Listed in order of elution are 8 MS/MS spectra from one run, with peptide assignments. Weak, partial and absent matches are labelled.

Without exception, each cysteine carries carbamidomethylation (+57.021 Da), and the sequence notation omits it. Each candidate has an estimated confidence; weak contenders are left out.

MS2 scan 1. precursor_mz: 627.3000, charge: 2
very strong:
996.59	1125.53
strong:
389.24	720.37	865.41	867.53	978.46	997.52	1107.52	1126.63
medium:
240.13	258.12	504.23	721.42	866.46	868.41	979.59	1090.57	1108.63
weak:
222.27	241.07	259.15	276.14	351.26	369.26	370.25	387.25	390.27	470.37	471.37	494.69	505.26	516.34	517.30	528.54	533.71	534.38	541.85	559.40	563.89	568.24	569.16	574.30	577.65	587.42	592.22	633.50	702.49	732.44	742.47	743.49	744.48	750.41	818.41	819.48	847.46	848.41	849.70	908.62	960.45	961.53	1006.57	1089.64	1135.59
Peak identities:
276.14	y2 +EK
389.24	y3 +L
504.23	y4 +D
720.37	y6 +SE
867.53	y7 +F
996.59	y8 +E
1125.53	y9 +E
258.12	b2 +KE
387.25	b3 +E
534.38	b4 +F
750.41	b6 +SE
865.41	b7 +D
978.46	b8 +L
1107.52	b9 +E
240.13	b2-H2O
369.26	b3-H2O
516.34	b4-H2O
732.44	b6-H2O
847.46	b7-H2O
848.41	b7-NH3
960.45	b8-H2O
961.53	b8-NH3
1089.64	b9-H2O
1090.57	b9-NH3
390.27	y3 13C
505.26	y4 13C
721.42	y6 13C
866.46	b7 13C
868.41	y7 13C
979.59	b8 13C
997.52	y8 13C
1108.63	b9 13C
1126.63	y9 13C
Best hit: KEEFSEDLEK
Conf.: 99%
Alternative assignments: none
Bond coverage: 8 of 9 | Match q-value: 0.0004 | Source protein: Ribosome releasing factor (frr, Q600A5) | Residues: 146-155

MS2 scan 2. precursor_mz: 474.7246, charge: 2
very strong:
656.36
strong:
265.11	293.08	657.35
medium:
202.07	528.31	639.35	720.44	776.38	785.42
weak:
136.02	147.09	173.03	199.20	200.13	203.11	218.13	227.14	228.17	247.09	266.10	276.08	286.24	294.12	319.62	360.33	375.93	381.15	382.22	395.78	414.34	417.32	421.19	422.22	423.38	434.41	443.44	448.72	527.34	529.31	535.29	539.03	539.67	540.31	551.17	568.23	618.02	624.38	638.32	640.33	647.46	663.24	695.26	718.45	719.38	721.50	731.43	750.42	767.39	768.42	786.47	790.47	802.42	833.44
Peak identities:
147.09	y1 +K
218.13	y2 +A
381.15	y3 +Y
528.31	y4 +F
656.36	y5 +Q
785.42	y6 +E
293.08	b2 +YE
421.19	b3 +Q
568.23	b4 +F
731.43	b5 +Y
802.42	b6 +A
638.32	y5-H2O
639.35	y5-NH3
767.39	y6-H2O
551.17	b4-NH3
265.11	a2
382.22	y3 13C
529.31	y4 13C
640.33	y5-NH3 13C
657.35	y5 13C
786.47	y6 13C
Best hit: YEQFYAK
Conf.: 99%
Alternative assignments: none
Bond coverage: 6 of 6 | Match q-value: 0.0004 | Source protein: Transcriptional regulator MraZ (mraZ, Q600Q0) | Residues: 119-125

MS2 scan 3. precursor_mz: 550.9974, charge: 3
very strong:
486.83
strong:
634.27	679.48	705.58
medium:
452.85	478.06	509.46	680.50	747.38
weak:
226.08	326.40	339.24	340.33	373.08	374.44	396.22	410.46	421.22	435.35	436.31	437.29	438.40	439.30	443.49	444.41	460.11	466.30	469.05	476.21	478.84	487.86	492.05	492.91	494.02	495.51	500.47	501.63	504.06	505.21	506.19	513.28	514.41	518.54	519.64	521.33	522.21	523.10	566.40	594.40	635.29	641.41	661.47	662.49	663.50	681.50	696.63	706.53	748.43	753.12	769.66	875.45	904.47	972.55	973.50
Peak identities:
373.08	y3 +PEK
460.11	y4 +S
634.27	y6 +SS
747.38	y7 +I
875.45	y8 +Q
438.40	y8++
972.55	y9 +P
486.83	y9++
641.41	y12++ +PVI
705.58	y13++ +K
566.40	b5
679.48	b6 +I
904.47	b8 +PQ
452.85	b8++
509.46	b9++ +I
661.47	b6-H2O
478.06	y9-H2O++ or y9-NH3++
635.29	y6 13C
680.50	b6 13C
748.43	y7 13C
973.50	y9 13C
Best hit: LKKPVIPQISSSPEK
Conf.: 99%
Alternative assignments: none
Bond coverage: 9 of 14 | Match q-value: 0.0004 | Source protein: Uncharacterized protein (mhp493, Q600G2) | Residues: 1026-1040

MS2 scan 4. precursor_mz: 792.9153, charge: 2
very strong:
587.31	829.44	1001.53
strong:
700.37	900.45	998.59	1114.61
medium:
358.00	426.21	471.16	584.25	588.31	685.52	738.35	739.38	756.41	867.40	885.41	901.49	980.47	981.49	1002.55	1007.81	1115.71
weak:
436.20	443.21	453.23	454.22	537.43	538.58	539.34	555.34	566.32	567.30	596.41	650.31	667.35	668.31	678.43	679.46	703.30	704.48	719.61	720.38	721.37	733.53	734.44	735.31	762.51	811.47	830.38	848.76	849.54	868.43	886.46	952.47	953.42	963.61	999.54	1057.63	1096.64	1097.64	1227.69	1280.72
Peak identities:
587.31	y6
700.37	y7 +I
829.44	y8 +E
900.45	y9 +A
1001.53	y10 +T
1114.61	y11 +L
1227.69	y12 +I
358.00	b4
471.16	b5 +I
584.25	b6 +L
685.52	b7 +T
756.41	b8 +A
885.41	b9 +E
998.59	b10 +I
1280.72	b13 +PNA
811.47	y8-H2O
1096.64	y11-H2O
453.23	b5-H2O
454.22	b5-NH3
566.32	b6-H2O
567.30	b6-NH3
667.35	b7-H2O
738.35	b8-H2O
867.40	b9-H2O
980.47	b10-H2O
443.21	a5
588.31	y6 13C
830.38	y8 13C
886.46	b9 13C
901.49	y9 13C
999.54	b10 13C
1002.55	y10 13C
1115.71	y11 13C
Best hit: AGNDILTAEIPNASAK
Conf.: 99%
Alternative assignments: none
Bond coverage: 8 of 15 | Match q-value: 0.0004 | Source protein: DNA-directed RNA polymerase subunit beta (rpoB, Q5ZZS1) | Residues: 821-836

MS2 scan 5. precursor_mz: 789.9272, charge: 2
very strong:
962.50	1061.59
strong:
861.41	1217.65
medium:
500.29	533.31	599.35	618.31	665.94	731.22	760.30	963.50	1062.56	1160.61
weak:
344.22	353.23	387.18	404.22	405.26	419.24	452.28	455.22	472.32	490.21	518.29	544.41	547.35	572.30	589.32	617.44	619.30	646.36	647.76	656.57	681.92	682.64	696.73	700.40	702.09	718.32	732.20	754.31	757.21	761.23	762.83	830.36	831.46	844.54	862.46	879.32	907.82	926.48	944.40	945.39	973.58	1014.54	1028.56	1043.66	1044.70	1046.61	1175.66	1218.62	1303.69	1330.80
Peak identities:
404.22	y3 +QEK
533.31	y4 +E
646.36	y5 +L
760.30	y6 +N
861.41	y7 +T
962.50	y8 +T
1061.59	y9 +V
1160.61	y10 +V
1217.65	y11 +G
1330.80	y12 +I
665.94	y12++
419.24	b4
518.29	b5 +V
617.44	b6 +V
718.32	b7 +T
1046.61	b10 +TNL
1175.66	b11 +E
1303.69	b12 +Q
387.18	y3-NH3
944.40	y8-H2O
344.22	b3-H2O
500.29	b5-H2O
599.35	b6-H2O
700.40	b7-H2O
1028.56	b10-H2O
589.32	a6
761.23	y6 13C
862.46	y7 13C
963.50	y8 13C
1062.56	y9 13C
1218.62	y11 13C
Best hit: FTIGVVTTNLEQEK
Conf.: 90%
Alternative assignments: none
Bond coverage: 11 of 13 | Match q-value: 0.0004 | Source protein: RAP domain-containing protein (mhp067, Q601Y4) | Residues: 1114-1127

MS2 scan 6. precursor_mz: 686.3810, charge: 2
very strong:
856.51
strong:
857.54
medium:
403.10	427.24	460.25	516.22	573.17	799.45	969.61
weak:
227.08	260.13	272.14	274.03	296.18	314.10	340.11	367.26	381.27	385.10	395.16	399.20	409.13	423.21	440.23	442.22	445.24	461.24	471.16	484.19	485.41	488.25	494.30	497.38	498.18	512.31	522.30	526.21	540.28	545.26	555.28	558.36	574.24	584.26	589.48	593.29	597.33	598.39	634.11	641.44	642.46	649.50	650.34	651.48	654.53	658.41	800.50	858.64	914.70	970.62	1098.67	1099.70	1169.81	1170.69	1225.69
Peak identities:
260.13	y2 +IK
460.25	y4 +SI
799.45	y7 +IPE
856.51	y8 +G
969.61	y9 +I
1098.67	y10 +E
274.03	b3 +MAA
403.10	b4 +E
516.22	b5 +I
573.17	b6 +G
1225.69	b12
442.22	y4-H2O
385.10	b4-H2O
498.18	b5-H2O
555.28	b6-H2O
488.25	a5
545.26	a6
461.24	y4 13C
574.24	b6 13C
800.50	y7 13C
857.54	y8 13C
970.62	y9 13C
1099.70	y10 13C
Best hit: MAAEIGIPESIIK
Conf.: 98%
Alternative assignments: none
Bond coverage: 7 of 12 | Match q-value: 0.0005 | Source protein: NH(3)-dependent NAD(+) synthetase (nadE, Q600I4) | Residues: 168-180

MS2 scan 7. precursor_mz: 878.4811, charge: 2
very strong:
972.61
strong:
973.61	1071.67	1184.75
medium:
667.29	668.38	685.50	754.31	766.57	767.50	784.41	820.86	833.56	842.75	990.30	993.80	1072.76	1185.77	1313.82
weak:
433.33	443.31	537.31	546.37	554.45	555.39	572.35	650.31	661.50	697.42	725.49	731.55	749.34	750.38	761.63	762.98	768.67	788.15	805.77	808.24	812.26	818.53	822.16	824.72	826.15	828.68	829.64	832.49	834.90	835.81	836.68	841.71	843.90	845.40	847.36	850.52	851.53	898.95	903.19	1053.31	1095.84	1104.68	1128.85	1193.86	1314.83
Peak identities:
433.33	y4
546.37	y5 +I
661.50	y6 +D
972.61	y9 +TPI
1071.67	y10 +V
1184.75	y11 +I
1313.82	y12 +E
443.31	b4
572.35	b5 +E
685.50	b6 +I
784.41	b7 +V
554.45	b5-H2O
555.39	b5-NH3
667.29	b6-H2O
668.38	b6-NH3
766.57	b7-H2O
767.50	b7-NH3
768.67	b7-NH3 13C
973.61	y9 13C
1072.76	y10 13C
1185.77	y11 13C
1314.83	y12 13C
Best hit: NTNLEIVTPIDITGQK
Conf.: 90%
Alternative assignments: none
Bond coverage: 7 of 15 | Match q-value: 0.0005 | Source protein: Glycerol transporter subunit A (gtsA, Q600R3) | Residues: 358-373

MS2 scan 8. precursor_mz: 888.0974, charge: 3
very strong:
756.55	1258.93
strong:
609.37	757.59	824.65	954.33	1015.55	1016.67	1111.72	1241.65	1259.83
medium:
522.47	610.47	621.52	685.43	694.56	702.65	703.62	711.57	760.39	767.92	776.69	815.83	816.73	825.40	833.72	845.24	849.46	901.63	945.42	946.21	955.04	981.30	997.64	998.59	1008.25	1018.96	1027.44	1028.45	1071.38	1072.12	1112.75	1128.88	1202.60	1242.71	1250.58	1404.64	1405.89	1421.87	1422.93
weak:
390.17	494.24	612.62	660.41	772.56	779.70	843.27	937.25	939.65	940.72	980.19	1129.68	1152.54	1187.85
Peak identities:
609.37	y5
756.55	y6 +F
997.64	y8 +QI
1111.72	y9 +N
1421.87	y11 +YF
711.57	y11++
824.65	y13++ +PE
685.43	b6
772.56	b7 +S
901.63	b8 +E
1015.55	b9 +N
1241.65	b11 +PE
621.52	b11++
1404.64	b12 +Y
776.69	b13++ +F
833.72	b14++ +N
954.33	b16++ +QI
1128.88	b19++ +FSD
612.62	b11-H2O++
522.47	y4 or b5
1071.38	y17++ or b18++
1258.93	b21++ or y10
610.47	y5 13C
757.59	y6 13C
1016.67	b9 13C
1242.71	b11 13C
1422.93	y11 13C
Best hit: TGHLIYSENPEYFNQIFSDFIK
Conf.: 70%
Alternative assignments: TGHLIYSENPEYFNQIFSDFLK (30%)

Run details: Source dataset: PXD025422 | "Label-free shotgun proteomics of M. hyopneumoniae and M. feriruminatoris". Species listed for the study: Mesomycoplasma hyopneumoniae 232 and Mycoplasma feriruminatoris. Whole-proteome label-free shotgun comparison of a slow-growing mycoplasma (M. hyopneumoniae) and a fast-growing one (M. feriruminatoris) to study proteome features linked to growth rate. Cells of each species were grown in their own medium, lysed with urea or SDS buffer, with two biological replicates per condition and species. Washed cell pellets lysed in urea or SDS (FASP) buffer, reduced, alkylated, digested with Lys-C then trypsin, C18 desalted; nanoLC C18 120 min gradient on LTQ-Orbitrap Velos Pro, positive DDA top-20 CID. Sample conditions: strain: 232; material: cells; medium: Hayflick medium without glucose with 0.5% sodium pyruvate; time: 48 h growth. The proteins were cleaved with trypsin. The peptide ions were fragmented by CID; the mass spectrometer was LTQ Orbitrap Velos. MS2 resolution: low (0.5 m/z tolerance).